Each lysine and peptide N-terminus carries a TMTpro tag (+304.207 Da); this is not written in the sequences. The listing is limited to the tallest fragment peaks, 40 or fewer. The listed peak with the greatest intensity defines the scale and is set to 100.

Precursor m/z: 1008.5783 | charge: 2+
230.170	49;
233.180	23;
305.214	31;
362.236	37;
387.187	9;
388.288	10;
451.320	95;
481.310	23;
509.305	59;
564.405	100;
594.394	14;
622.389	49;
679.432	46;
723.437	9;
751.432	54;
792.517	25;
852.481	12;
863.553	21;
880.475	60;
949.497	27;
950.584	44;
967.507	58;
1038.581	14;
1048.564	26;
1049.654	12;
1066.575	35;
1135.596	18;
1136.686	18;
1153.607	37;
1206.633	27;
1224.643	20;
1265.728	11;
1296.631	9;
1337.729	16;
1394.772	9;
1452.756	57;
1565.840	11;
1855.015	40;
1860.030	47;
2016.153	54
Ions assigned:
y2: 564.405
y1: 451.320
b5: 880.475
b2: 509.305
b6: 967.507
b11: 1452.756
b4: 751.432
parent: 2016.153
b3: 622.389
y3: 679.432
y6: 950.584
b8: 1153.607
b1: 362.236
b7: 1066.575
cleaved tag: 305.214
b6-H2O: 949.497
b9-H2O: 1206.633
b7-H2O: 1048.564
y4: 792.517
a2: 481.310
y5: 863.553
b9: 1224.643
y8: 1136.686
b8-H2O: 1135.596
b10: 1337.729
a3: 594.394
a7: 1038.581
a5: 852.481
y7: 1049.654
b12: 1565.840
y9: 1265.728
int SALD: 387.187
a4: 723.437
y10: 1394.772
Sequence: GFLEESVSALDIK (prob. 99%)
PTMs: only the fixed ones
Chemical formula: C79[13C]14H152N16[15N]4O28
Calculated mass: 2015.1436 Da
Precursor error: -0.8 ppm
Protein match: Collagen alpha-6(VI) chain (COL6A6, A6NMZ7)
Protein positions: 250-262
Protein's organism: Homo sapiens
Neutral mass: 2015.142 Da
Order taken from the database: none

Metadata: The sample was sourced from Homo sapiens. For digestion, trypsin was used. The mass spectrometer was Q Exactive HF-X. Fragment m/z values are singly charged equivalents where a charge could be assigned, and as recorded otherwise.